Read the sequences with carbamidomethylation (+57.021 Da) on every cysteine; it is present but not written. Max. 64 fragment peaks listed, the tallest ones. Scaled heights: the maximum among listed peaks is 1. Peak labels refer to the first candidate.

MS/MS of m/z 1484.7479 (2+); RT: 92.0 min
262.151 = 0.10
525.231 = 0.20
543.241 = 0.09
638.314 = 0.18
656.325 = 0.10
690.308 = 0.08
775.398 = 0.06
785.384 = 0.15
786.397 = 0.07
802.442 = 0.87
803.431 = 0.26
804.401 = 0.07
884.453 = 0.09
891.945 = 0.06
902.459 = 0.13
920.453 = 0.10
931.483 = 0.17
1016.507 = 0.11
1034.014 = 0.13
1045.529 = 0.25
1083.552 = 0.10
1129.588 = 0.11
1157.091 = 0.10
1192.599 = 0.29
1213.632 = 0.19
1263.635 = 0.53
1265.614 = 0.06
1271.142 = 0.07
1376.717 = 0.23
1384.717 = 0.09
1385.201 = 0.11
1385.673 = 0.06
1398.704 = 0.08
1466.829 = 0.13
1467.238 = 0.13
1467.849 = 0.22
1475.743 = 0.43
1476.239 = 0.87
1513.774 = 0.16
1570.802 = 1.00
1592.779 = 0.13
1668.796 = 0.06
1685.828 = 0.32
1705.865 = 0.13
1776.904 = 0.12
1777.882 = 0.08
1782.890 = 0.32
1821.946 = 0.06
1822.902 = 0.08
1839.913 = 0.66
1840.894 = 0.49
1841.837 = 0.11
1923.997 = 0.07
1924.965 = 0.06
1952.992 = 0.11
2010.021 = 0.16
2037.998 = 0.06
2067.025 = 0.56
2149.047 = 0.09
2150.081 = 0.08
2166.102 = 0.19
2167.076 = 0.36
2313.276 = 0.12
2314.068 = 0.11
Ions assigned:
y2 +SR 262.151
y8 802.442
y9 +E 931.483
y10 +N 1045.529
y11 +F 1192.599
y12 +A 1263.635
y13 +I 1376.717
y14 +H 1513.774
y15 +G 1570.802
y16 +D 1685.828
y17 +P 1782.890
y17^2 891.945
y18 +G 1839.913
y18^2 920.453
y19 +I 1952.992
y20 +G 2010.021
y21 +G 2067.025
y21^2 1034.014
y22 +V 2166.102
y22^2 1083.552
y23^2 +F 1157.091
y24^2 +L 1213.632
y25^2 +D 1271.142
y28^2 +GGI 1384.717
b6 543.241
b7 +L 656.325
b9 +FV 902.459
b11 +GG 1016.507
b12 +I 1129.588
b15 +GPD 1398.704
b17 +GH 1592.779
b18 +I 1705.865
b19 +A 1776.904
b21 +FN 2037.998
b22 +E 2167.076
y16-17 1668.796
y18-17 1822.902
b6-18 525.231
b7-18 638.314
b8-18 785.384
b9-18 884.453
b22-18 2149.047
parent-18^2 1475.743
parent-17^2 1476.239
Proposed peptide: EAGGIDLFVGGIGPDGHIAFNEPGSSLVSR - 0.99
PTMs: none; Calculated mass: 2967.4726 Da; Precursor error: +2.9 ppm; Share of listed intensity explained: 81%; Residues the ladder does not order: E1-A2, G3-I5, P23-V28, S29-R30

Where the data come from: Derived from Homo sapiens. Recorded for this sample: material: anti-Flag immunoprecipitate from whole-cell lysate; extract: Flag affinity pull-down, SDS-PAGE gel bands. Digestion of the proteins employed trypsin. Instrument used: Q Exactive HF. Fragmentation used: HCD.